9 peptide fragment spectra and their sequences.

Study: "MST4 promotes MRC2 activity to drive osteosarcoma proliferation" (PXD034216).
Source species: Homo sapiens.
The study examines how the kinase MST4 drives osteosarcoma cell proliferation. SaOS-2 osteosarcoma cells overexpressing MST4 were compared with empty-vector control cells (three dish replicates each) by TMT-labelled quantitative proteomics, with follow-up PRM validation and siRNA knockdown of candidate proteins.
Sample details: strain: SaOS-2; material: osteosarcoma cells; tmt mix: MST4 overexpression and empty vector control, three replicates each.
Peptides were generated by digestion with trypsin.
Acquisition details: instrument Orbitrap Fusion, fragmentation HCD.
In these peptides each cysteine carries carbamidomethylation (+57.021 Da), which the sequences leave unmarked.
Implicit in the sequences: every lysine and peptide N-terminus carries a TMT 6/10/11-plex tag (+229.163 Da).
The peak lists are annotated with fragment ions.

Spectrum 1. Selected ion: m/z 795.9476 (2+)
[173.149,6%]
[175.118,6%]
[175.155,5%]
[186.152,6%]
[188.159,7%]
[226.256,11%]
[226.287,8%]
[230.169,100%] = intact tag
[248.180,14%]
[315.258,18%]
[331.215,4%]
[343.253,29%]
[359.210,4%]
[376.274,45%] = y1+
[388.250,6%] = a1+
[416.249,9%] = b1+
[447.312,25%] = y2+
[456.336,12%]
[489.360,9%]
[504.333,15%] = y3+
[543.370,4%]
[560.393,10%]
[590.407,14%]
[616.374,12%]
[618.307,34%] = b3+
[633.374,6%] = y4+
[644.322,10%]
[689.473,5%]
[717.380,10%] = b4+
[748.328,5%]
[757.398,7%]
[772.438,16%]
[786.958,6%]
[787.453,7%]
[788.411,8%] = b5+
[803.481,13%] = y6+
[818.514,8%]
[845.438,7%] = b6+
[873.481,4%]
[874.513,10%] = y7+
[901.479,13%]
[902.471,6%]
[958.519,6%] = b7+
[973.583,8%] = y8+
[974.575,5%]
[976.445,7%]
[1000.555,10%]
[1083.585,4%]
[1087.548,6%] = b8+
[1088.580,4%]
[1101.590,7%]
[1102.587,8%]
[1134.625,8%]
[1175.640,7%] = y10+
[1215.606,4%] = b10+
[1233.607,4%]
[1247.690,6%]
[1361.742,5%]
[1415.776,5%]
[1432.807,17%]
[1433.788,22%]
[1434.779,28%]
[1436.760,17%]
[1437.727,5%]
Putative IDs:
  WSDVAGLEGAK 99%
PTMs: only the fixed ones
Precursor mass error: -0.8 ppm
Protein match: Vacuolar protein sorting-associated protein 4B (VPS4B, O75351)
Organism: Homo sapiens
Precursor neutral mass: 1589.881 Da

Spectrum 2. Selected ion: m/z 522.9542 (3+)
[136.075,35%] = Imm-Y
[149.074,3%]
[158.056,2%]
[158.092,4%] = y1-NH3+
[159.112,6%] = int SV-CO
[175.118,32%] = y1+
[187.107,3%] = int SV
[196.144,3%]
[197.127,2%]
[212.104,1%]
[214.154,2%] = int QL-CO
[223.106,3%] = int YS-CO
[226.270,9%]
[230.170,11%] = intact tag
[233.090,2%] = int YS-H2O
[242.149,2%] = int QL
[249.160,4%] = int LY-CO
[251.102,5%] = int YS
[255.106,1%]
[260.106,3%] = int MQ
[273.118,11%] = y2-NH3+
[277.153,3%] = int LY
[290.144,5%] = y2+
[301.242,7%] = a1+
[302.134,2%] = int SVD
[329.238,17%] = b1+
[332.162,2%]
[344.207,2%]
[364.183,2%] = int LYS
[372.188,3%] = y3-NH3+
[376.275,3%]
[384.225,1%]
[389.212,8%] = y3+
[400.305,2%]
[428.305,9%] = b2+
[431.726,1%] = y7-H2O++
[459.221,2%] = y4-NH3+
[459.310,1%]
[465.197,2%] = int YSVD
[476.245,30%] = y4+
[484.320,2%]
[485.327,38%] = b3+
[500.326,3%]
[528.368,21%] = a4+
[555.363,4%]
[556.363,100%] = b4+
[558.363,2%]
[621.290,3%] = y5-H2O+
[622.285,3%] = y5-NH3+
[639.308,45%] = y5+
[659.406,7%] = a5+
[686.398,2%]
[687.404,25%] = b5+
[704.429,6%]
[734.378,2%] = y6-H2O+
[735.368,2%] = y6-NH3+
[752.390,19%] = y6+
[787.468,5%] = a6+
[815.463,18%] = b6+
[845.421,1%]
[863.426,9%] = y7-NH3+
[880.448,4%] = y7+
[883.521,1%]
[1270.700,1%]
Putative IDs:
  VVGAMQLYSVDR 99%
PTMs: only the fixed ones
Precursor mass error: -2.0 ppm
Precursor neutral mass: 1565.841 Da

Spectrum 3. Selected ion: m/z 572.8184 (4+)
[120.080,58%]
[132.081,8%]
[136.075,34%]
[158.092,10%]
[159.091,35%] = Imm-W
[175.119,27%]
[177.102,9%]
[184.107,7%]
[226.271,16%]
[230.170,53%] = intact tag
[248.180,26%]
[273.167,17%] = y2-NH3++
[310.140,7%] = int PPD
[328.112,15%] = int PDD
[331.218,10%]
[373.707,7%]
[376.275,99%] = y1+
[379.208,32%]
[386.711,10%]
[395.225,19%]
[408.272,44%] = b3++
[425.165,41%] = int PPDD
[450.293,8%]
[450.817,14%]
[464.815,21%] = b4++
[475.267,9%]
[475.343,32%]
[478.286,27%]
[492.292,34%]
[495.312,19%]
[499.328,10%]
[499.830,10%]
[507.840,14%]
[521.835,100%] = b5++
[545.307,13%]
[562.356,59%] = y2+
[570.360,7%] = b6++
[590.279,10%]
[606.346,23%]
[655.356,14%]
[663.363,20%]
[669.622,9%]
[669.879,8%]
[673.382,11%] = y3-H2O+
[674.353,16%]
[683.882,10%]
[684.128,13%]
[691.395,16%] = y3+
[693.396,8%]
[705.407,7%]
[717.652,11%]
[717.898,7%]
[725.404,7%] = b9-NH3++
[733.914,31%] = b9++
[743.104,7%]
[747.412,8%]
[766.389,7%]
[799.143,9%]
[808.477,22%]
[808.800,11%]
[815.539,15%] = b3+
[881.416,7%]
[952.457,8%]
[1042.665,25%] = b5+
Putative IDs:
  KVEINPPDDMEWK 99%
PTMs: only the fixed ones
Precursor mass error: -2.0 ppm
Protein match: Protein SGT1 homolog (SUGT1, Q9Y2Z0)
Organism: Homo sapiens
Precursor neutral mass: 2287.244 Da

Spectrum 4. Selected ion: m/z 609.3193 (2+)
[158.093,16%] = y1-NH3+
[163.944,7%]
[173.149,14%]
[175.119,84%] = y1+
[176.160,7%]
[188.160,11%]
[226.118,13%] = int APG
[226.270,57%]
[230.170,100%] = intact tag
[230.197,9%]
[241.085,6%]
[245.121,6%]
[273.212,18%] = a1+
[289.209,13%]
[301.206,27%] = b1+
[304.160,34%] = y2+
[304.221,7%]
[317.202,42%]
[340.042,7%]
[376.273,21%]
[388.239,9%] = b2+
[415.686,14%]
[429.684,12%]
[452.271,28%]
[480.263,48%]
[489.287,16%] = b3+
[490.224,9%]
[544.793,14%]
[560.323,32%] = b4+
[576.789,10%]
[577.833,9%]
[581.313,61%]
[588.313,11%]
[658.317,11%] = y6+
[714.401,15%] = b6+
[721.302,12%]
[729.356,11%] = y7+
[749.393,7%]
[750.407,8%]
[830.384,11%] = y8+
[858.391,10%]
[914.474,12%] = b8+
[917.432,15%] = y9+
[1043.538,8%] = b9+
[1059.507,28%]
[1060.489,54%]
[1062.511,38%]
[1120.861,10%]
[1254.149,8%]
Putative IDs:
  ASTAPGAEER 99%
PTMs: only the fixed ones
Precursor mass error: -0.8 ppm
Precursor neutral mass: 1216.624 Da

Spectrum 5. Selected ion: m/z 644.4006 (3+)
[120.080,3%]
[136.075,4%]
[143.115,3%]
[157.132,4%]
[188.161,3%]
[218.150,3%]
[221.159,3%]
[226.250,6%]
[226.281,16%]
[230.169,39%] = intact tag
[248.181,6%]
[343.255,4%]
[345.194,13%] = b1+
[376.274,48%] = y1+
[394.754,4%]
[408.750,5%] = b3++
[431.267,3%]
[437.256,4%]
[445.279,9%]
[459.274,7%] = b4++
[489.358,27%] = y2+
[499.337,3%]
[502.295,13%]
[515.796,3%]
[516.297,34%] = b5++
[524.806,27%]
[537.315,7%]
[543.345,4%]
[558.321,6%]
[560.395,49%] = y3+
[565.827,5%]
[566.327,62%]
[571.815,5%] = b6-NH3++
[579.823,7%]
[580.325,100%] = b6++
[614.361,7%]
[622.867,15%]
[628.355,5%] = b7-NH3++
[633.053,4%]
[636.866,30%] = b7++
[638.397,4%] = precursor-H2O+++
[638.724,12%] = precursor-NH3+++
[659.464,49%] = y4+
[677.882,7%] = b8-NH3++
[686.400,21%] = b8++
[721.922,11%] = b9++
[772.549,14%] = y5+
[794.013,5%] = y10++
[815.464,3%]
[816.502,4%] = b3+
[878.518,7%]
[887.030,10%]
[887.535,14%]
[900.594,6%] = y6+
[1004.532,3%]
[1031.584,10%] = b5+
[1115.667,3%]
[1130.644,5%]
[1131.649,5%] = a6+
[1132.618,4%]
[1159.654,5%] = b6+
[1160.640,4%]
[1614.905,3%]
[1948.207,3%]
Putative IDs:
  DKNTNQIVAIK 99%
PTMs: only the fixed ones
Precursor mass error: -1.0 ppm
Protein match: Cyclin-dependent kinase 7 (CDK7, P50613)
Organism: Homo sapiens
Precursor neutral mass: 1930.180 Da

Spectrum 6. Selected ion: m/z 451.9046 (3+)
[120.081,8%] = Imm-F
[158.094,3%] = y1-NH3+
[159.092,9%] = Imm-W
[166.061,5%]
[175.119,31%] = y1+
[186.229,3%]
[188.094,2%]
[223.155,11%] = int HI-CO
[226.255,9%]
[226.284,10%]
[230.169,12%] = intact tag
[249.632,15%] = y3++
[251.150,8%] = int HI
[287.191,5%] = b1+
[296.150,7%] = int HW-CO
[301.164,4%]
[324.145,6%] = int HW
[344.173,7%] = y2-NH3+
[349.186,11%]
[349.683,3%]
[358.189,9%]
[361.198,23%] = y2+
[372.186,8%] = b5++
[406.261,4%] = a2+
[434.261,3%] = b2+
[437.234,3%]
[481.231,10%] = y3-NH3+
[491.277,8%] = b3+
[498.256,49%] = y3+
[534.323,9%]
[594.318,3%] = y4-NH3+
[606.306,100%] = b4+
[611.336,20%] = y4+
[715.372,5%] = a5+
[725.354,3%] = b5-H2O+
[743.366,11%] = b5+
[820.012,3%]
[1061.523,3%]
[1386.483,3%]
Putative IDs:
  GFGDHIHWR 99%
PTMs: only the fixed ones
Precursor mass error: -1.6 ppm
Protein match: Thioredoxin domain-containing protein 12 (TXNDC12, O95881)
Organism: Homo sapiens
Precursor neutral mass: 1352.692 Da

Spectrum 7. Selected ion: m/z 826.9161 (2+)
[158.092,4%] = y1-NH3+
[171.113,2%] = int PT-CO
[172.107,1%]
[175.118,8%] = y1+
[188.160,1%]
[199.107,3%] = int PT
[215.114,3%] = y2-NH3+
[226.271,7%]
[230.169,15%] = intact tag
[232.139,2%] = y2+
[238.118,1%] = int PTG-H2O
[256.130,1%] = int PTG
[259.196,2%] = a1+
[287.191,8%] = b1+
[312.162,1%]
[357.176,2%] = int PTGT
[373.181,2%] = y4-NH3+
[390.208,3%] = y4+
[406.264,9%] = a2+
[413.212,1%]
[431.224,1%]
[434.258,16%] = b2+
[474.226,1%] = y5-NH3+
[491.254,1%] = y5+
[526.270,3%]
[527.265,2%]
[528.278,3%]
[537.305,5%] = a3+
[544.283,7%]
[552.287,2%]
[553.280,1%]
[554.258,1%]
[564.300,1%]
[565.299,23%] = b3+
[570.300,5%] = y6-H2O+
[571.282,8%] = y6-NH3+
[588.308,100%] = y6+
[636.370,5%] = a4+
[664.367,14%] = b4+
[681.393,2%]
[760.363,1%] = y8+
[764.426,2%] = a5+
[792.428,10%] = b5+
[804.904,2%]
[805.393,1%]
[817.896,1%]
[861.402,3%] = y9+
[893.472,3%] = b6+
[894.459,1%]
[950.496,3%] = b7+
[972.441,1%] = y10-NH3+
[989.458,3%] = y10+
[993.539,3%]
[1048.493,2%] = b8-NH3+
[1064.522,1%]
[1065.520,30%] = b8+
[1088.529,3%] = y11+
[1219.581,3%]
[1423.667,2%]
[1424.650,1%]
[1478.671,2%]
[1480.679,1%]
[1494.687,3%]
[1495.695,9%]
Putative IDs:
  GFMVQTGDPTGTGR 99%
PTMs: only the fixed ones
Precursor mass error: -0.9 ppm
Protein match: Peptidyl-prolyl cis-trans isomerase-like 3 (PPIL3, Q9H2H8)
Organism: Homo sapiens
Precursor neutral mass: 1651.818 Da

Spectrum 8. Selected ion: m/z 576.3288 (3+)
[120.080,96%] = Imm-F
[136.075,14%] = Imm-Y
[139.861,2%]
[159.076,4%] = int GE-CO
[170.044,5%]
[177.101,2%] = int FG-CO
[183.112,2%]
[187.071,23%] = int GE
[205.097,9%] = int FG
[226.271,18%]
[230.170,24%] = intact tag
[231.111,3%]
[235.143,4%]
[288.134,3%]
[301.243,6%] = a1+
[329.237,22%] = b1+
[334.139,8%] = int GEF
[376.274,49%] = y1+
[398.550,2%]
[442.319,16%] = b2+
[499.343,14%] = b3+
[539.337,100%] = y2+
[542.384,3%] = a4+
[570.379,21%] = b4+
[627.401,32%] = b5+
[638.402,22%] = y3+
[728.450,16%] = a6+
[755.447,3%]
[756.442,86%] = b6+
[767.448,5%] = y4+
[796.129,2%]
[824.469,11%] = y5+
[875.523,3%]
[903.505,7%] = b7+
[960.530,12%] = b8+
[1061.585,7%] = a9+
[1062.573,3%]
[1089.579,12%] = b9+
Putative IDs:
  VIGAGEFGEVYK 99%
PTMs: only the fixed ones
Precursor mass error: -3.6 ppm
Precursor neutral mass: 1725.965 Da

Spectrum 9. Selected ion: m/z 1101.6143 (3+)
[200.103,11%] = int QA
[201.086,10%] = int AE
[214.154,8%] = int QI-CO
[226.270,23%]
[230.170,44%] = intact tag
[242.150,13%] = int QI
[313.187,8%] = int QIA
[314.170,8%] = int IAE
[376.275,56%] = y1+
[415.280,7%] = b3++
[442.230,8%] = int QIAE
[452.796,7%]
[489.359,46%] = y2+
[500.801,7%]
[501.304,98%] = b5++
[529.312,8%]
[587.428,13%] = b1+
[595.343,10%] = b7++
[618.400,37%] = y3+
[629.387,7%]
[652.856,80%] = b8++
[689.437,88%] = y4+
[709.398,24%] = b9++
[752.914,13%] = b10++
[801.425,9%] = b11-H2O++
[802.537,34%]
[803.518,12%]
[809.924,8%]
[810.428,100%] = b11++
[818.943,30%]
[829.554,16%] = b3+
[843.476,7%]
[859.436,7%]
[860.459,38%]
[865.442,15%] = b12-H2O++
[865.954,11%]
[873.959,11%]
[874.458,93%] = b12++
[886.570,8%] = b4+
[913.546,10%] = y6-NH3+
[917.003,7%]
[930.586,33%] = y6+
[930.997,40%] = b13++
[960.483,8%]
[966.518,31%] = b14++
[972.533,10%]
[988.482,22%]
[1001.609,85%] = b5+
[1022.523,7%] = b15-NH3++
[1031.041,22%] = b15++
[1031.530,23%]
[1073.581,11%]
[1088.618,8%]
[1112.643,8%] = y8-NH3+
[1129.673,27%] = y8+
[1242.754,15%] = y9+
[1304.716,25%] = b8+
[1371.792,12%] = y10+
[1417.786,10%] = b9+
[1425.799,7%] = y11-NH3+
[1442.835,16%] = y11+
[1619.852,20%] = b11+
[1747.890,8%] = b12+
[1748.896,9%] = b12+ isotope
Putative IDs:
  KLEGDSTDLSDQIAELQAQIAELK 99%
PTMs: only the fixed ones
Precursor mass error: -0.4 ppm
Protein match: Myosin-9 (MYH9, P35579)
Organism: Homo sapiens
Precursor neutral mass: 3301.821 Da